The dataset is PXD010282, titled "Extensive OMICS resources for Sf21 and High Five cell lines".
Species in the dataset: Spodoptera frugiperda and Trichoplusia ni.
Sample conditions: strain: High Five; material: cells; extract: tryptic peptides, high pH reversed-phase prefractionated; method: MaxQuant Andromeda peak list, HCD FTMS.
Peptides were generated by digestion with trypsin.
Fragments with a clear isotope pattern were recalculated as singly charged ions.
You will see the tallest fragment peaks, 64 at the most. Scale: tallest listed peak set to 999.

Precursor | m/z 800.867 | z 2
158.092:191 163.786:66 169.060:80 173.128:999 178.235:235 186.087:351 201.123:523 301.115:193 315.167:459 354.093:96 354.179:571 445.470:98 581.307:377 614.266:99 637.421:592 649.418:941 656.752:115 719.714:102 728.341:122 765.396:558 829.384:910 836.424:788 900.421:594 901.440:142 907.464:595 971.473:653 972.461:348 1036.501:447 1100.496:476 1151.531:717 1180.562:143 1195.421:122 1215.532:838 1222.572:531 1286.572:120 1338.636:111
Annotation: 728.341 y6, 829.384 y7 +T, 900.421 y8 +A, 971.473 y9 +A, 1100.496 y10 +E, 1215.532 y11 +D, 1286.572 y12 +A, 201.123 b2 +SI, 315.167 b3 +N, 158.092 y1-NH3, 173.128 a2, 186.087 internal-NA, 301.115 internal-NAD
Potential peptides:
* SINADEAATM[Dioxidation]GAVYR | strong, 85%
* something unlisted | very weak, 15%
PTMs: dioxidation on M10; Calculated mass: 1599.7199 Da; Observed mass: 1599.719 Da; Order not fixed by the main ion series: S1-I2, M10-R15